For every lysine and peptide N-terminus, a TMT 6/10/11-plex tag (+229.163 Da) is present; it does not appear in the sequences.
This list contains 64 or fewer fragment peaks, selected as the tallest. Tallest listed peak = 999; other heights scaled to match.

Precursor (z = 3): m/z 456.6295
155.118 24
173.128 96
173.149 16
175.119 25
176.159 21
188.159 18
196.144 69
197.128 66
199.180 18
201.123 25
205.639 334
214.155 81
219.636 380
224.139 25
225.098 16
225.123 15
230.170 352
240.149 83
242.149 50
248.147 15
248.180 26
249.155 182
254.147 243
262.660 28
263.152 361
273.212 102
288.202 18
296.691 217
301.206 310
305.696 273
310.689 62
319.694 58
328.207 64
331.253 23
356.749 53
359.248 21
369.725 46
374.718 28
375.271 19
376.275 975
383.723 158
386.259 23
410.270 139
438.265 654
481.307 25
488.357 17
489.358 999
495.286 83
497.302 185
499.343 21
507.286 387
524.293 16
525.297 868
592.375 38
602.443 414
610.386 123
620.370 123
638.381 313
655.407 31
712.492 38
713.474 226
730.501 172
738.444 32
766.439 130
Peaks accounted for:
mz,ion
173.128,int. SI-28
201.123,int. SI
214.155,int. IQ-28
219.636,b2^2+
225.098,int. HS
230.170,tag ion
242.149,int. IQ
254.147,b3-18^2+
263.152,b3^2+
273.212,a1
301.206,b1
310.689,b4-18^2+
319.694,b4^2+
359.248,y1-17
374.718,b5-18^2+
376.275,y1
383.723,b5^2+
410.270,a2
438.265,b2
489.358,y2
497.302,a3
507.286,b3-18
525.297,b3
602.443,y3
610.386,a4
620.370,b4-18
638.381,b4
712.492,y4-18
713.474,y4-17
730.501,y4
738.444,a5
766.439,b5
Putative peptide: AHSIQIIK
Estimated confidence: firm
Elemental formula: C57[13C]8H112N14[15N]2O15 | Calculated mass: 1366.8702 Da | Error: -2.6 ppm | Share of listed intensity explained: 81% | From protein: Large ribosomal subunit protein eL20 (RpL18A, P41093) | Protein positions: 121-128 | Taxon: Drosophila melanogaster | Neutral mass: 1366.867 Da | Residues whose order the peaks leave open: none

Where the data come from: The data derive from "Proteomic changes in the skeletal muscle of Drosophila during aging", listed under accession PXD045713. Sample organism: Drosophila melanogaster. Sample conditions: run type: fraction series; strain: w1118; material: thorax (skeletal muscle), male; mixed conditions: age 1 week and 8 weeks; fraction: 4. For digestion, trypsin was used. Peptides were fragmented with HCD and the spectra were recorded on Orbitrap Fusion.